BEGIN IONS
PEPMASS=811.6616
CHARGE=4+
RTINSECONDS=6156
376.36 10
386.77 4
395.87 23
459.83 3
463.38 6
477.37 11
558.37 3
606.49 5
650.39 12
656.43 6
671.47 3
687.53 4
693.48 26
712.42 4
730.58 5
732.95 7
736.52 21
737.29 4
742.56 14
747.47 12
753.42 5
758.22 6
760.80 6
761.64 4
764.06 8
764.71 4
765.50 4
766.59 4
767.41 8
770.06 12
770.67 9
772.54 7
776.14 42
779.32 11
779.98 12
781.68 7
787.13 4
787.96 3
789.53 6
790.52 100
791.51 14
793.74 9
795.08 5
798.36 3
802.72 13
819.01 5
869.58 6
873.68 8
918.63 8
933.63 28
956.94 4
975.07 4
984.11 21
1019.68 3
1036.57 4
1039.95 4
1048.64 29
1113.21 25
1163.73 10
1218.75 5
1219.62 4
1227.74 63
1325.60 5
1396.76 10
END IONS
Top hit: [TMT6plex]-K[TMT6plex]PFM[Oxidation]LDEEGDTQTEETQPSETK[TMT6plex] [near certain]
Formula: C130[13C]12H226N29[15N]3O51S | Error: +2.0 ppm | Bond coverage: 13 of 21 | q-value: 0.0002 | Source protein: Eukaryotic translation initiation factor 2 subunit 2 (EIF2S2, P20042) | Taxon: Homo sapiens | Order not fixed by the main ion series: K1-E8, G9-D10
Assigned peaks: y1 376.36; y5 2+ 395.87; y6 2+ 459.83; y2 477.37; y3 606.49; y4 693.48; b8 2+ 732.95; y5-H2O 772.54; y5 790.52; y5 M+1 791.51; b10 2+ 819.01; b11 2+ 869.58; y6 918.63; b12 2+ 933.63; b13 2+ 984.11; b14 2+ 1048.64; b15 2+ 1113.21; b16 2+ 1163.73; b17 2+ 1227.74

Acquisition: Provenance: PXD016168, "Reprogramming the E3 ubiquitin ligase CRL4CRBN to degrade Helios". Sample source (organism): Homo sapiens. Recorded for this sample: run type: fraction series; strain: Jurkat; material: cells; health: T-cell acute lymphoblastic leukemia cell line; time: 4 hours; tmt channels: vehicle (DMSO) x3, ALV1 1 µM, ALV2 1 µM; fraction: 19. The peptides come from proteins digested with trypsin. The peptide ions were fragmented by CID; the mass spectrometer was Orbitrap Fusion Lumos. Fragment m/z values are accurate only to about 0.5.